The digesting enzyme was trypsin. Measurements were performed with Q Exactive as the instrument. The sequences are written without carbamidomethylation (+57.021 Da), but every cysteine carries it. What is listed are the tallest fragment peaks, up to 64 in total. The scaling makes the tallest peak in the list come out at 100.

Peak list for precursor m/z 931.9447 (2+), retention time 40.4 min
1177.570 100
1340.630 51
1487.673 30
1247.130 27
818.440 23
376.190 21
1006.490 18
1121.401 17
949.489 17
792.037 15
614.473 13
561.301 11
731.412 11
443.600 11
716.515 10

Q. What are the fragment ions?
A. 376.190 = b3, 561.301 = y5, 731.412 = y7, 818.440 = y8, 949.489 = y9, 1006.490 = y10, 1177.570 = y12, 1340.630 = y13, 1487.673 = y14

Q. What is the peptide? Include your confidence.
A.
1. FVEFYGNGMSGLSLADR (0.99)

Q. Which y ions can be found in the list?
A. y5, y7, y8, y9, y10, y12, y13 and y14.

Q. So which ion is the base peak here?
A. The signal at m/z 1177.570 is annotated y12: the last 12 residues (GNGMSGLSLADR), charge 1+.